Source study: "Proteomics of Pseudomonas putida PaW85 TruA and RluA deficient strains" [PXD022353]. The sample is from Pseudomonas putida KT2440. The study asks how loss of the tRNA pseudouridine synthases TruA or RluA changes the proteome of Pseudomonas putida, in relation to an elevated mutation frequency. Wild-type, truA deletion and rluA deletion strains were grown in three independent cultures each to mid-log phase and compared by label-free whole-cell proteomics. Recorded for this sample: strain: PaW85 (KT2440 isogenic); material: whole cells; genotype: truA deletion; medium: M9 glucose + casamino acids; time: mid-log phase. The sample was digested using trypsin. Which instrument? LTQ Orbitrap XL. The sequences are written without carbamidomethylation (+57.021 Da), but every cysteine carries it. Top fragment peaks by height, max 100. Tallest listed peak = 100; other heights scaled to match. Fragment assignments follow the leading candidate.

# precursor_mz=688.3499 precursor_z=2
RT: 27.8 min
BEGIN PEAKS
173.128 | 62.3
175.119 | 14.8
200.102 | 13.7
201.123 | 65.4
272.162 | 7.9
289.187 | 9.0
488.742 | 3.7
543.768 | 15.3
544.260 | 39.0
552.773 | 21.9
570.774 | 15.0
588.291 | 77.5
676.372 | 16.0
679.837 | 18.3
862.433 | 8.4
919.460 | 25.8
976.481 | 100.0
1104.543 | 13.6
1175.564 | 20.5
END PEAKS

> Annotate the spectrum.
{"y1+": 175.119, "y6+": 676.372, "y8+": 862.433, "y9+": 919.460, "y10+": 976.481, "y10++": 488.742, "y11+": 1104.543, "y11++": 552.773, "y12+": 1175.564, "y12++": 588.291, "b2+": 201.123, "b3+": 272.162, "y11-H2O++": 543.768, "y11-NH3++": 544.260, "a2+": 173.128, "parent-NH3++": 679.837, "int. AQ": 200.102}

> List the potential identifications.
SLAQGGGEAQSSKR (confident)